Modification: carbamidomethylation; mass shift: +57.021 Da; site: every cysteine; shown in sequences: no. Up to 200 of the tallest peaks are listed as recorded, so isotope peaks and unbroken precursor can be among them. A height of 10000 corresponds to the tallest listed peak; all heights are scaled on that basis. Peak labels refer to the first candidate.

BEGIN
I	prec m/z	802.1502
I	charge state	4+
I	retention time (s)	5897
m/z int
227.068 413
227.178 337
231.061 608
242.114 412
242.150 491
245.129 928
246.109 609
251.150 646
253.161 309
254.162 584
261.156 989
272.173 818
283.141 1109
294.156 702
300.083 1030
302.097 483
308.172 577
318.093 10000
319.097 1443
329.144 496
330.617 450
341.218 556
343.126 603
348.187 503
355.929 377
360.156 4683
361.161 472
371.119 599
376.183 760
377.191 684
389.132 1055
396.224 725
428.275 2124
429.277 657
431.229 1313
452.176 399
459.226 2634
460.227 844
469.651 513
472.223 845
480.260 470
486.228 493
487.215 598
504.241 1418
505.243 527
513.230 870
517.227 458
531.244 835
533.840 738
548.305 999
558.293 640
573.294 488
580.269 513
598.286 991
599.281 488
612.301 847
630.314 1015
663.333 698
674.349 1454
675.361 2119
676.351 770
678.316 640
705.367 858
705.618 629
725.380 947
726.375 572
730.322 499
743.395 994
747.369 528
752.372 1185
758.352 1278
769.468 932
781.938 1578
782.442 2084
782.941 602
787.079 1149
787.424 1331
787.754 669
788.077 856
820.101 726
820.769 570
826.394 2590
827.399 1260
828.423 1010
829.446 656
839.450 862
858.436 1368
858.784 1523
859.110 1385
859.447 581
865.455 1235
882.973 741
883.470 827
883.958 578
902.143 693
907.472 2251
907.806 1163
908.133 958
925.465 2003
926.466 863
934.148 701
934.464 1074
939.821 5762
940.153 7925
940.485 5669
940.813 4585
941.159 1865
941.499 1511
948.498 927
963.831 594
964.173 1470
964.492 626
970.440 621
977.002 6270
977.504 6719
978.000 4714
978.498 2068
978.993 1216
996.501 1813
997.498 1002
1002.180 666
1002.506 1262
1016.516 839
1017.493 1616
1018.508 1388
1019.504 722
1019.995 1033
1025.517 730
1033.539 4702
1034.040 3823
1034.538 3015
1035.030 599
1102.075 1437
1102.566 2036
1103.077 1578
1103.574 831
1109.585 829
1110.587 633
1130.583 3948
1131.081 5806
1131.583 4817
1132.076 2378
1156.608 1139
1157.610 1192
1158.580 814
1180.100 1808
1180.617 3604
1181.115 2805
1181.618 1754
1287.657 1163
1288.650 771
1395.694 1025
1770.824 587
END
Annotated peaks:
  254.162 y(2)-H2O
  272.173 y(2)
  294.156 int VGH
  300.083 b(3)-H2O
  302.097 int DDA
  308.172 int GHL
  318.093 b(3)
  319.097 b(3)+i
  360.156 int PFD
  361.161 int PFD+i
  371.119 b(4)-H2O
  389.132 b(4)
  428.275 y(3)
  429.277 y(3)+i
  459.226 int PFDV
  460.227 int PFDV+i
  533.840 y(9)²⁺
  558.293 int PFDVV
  769.468 y(6)
  781.938 y(13)²⁺
  782.442 y(13)²⁺+i
  782.941 y(13)²⁺+2i
  787.079 y(21)³⁺
  820.101 y(22)³⁺
  839.450 y(14)²⁺
  858.436 y(23)³⁺
  882.973 y(15)²⁺
  883.470 y(15)²⁺+i
  907.472 y(24)³⁺
  907.806 y(24)³⁺+i
  908.133 y(24)³⁺+2i
  939.821 y(25)³⁺
  940.153 y(25)³⁺+i
  940.485 y(25)³⁺+2i
  940.813 y(25)³⁺+3i
  948.498 y(16)²⁺
  977.002 y(17)²⁺
  977.504 y(17)²⁺+i
  978.000 y(17)²⁺+2i
  978.498 y(17)²⁺+3i
  1033.539 y(18)²⁺
  1034.040 y(18)²⁺+i
  1034.538 y(18)²⁺+2i
  1102.075 y(19)²⁺
  1130.583 y(20)²⁺
  1131.081 y(20)²⁺+i
  1131.583 y(20)²⁺+2i
  1132.076 y(20)²⁺+3i
  1180.100 y(21)²⁺
Top candidate: SDDAPFDVVGHLGMSDYFGEIALLLDRPR - very strong, 99%
Chemical formula: C143H217N37O45S | Error: +5.2 ppm | Share of listed intensity explained: 55% | Bond coverage: 18 of 28 | Residues whose order the peaks leave open: S1-D3, Y17-E20, I21-L23, L24-D26, P28-R29

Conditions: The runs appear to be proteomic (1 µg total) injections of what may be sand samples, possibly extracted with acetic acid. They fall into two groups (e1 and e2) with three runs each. The enzyme used for digestion was trypsin. The fragments were produced by HCD.